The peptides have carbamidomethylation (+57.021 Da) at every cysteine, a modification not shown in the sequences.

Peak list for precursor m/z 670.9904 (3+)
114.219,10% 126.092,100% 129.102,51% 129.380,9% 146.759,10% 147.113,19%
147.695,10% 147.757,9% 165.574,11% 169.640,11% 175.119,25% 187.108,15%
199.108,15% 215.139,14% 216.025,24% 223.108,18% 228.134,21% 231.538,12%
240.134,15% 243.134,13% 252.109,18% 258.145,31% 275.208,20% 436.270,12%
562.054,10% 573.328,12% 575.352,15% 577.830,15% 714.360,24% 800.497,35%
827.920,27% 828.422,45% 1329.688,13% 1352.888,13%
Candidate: no confident match

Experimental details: Species sampled: Homo sapiens. Sample details: material: cultured cells (cell line). The experiment used Q Exactive HF as its mass spectrometer.